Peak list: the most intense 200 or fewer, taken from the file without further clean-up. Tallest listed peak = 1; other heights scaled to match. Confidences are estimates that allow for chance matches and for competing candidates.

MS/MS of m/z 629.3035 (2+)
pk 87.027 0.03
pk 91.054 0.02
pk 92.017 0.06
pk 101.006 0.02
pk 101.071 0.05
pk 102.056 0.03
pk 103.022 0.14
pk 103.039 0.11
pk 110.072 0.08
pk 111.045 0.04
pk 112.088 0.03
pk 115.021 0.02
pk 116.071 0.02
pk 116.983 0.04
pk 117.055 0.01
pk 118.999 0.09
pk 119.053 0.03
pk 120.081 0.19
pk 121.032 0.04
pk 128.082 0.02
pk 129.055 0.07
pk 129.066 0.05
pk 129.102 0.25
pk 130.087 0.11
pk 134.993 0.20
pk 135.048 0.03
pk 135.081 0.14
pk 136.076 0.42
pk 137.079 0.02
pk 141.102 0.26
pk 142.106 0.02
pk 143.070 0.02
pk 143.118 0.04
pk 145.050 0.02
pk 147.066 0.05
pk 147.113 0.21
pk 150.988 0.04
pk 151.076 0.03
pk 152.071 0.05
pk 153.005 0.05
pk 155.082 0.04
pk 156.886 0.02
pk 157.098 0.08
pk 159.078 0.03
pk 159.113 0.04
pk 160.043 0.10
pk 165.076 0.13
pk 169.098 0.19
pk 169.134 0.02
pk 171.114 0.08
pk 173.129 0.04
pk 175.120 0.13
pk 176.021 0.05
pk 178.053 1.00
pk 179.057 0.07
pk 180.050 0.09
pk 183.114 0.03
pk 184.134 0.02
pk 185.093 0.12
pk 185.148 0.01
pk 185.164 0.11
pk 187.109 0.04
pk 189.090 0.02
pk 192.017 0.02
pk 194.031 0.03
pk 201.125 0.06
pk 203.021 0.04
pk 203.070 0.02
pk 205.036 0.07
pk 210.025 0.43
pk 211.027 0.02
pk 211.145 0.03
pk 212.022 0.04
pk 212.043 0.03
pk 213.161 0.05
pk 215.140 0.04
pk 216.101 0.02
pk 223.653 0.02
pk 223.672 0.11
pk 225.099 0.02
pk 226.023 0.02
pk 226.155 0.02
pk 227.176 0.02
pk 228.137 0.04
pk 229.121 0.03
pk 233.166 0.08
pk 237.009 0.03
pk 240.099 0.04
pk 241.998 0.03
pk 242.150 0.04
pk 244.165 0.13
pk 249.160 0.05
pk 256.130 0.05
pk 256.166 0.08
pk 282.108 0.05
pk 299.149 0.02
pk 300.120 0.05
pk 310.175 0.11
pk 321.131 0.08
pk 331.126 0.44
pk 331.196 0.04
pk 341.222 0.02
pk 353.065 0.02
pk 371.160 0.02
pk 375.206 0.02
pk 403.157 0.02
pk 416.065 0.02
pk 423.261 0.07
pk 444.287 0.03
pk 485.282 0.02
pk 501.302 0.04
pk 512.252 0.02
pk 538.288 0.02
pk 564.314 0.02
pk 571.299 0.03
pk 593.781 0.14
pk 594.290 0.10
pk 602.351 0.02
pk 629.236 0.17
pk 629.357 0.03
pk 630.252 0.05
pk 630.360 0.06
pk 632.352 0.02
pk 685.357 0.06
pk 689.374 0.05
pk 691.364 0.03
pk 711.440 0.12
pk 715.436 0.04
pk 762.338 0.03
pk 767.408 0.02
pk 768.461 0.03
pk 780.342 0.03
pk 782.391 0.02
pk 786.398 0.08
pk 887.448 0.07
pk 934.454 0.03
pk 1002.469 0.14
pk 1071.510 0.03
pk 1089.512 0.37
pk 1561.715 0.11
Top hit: APSDTTFDLYK
Conf.: confident, 99%
Modifications: none | Intensity explained: 29% | Bonds covered: 10 of 10 | Species: Saccharomyces cerevisiae
Fragment annotation:
m/z 136.076: imm. Y
m/z 1089.512: y9
m/z 141.102: a2
m/z 129.102: y1-H2O
m/z 147.113: y1
m/z 169.098: b2
m/z 120.081: imm. F
m/z 593.781: y10 2+
m/z 1002.469: y8
m/z 310.175: y2
m/z 130.087: y1-NH3
m/z 786.398: y6
m/z 887.448: y7
m/z 423.261: y3
m/z 685.357: y5
m/z 282.108: int. PSD-H2O
m/z 256.130: b3
m/z 300.120: int. PSD
m/z 228.137: a3
m/z 1071.510: y9-H2O
m/z 538.288: y4
m/z 371.160: b4
m/z 137.079: imm. Y isotope
m/z 142.106: a2 isotope

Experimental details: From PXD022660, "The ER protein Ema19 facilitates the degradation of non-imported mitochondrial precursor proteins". Organisms in this study: Chlamydomonas reinhardtii and Saccharomyces cerevisiae. The study asks how the ER membrane protein Ema19 affects the fate of mitochondrial precursor proteins that fail to be imported in yeast. Sample details: material: cell lysate; medium: full medium with 2% glucose; extract: GFP-Trap co-immunoprecipitation, on-bead tryptic digest. Enzyme: trypsin. Acquisition was done on Q Exactive HF. Fragment peaks have been charge-reduced to 1+ wherever their charge could be determined.